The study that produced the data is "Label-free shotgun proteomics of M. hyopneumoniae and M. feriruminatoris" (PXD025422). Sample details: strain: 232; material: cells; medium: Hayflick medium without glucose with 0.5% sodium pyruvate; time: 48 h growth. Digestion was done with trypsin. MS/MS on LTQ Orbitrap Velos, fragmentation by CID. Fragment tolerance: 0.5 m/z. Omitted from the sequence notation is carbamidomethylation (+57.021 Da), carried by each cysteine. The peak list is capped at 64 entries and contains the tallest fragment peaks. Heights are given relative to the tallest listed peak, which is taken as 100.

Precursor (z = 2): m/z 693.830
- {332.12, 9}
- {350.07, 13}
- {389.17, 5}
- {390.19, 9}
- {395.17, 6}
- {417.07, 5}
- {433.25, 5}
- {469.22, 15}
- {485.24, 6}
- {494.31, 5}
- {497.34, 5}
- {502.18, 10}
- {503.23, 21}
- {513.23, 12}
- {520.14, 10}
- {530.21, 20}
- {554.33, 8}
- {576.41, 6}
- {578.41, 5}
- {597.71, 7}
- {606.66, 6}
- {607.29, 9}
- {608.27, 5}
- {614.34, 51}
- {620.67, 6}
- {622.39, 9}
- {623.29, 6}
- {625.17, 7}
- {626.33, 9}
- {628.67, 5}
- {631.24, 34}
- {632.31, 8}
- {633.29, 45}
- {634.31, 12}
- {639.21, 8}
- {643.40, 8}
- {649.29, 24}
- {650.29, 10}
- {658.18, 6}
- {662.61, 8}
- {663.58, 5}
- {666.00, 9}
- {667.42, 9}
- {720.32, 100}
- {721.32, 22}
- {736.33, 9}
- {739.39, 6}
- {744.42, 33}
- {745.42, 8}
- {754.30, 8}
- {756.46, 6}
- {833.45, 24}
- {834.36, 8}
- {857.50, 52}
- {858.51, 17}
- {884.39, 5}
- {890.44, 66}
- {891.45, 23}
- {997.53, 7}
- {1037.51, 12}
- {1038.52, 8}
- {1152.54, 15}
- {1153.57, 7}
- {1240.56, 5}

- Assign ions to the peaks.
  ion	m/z
y5	576.41
y6	633.29
y7	720.32
y8	833.45
y9	890.44
y10	1037.51
y11	1152.54
b3	350.07
b5	554.33
b6	667.42
b7	754.30
b12	1240.56
b3-H2O	332.12
b6-H2O	649.29
b7-H2O	736.33
a4	469.22
y6 M+1	634.31
b6-H2O M+1	650.29
y7 M+1	721.32
y8 M+1	834.36
y9 M+1	891.45
y10 M+1	1038.52
y11 M+1	1153.57

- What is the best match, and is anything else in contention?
  FSDFGLSGNSDLK [99%]

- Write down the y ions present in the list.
  y5, y6, y7, y8, y9, y10 and y11.

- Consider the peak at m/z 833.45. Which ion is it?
  The peak at m/z 833.45 is the ion y8, which here means the last 8 residues (LSGNSDLK), charge 1+.

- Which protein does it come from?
  Dihydrolipoyl dehydrogenase (pdhD, Q600F1, Mesomycoplasma hyopneumoniae), residues 222 to 234.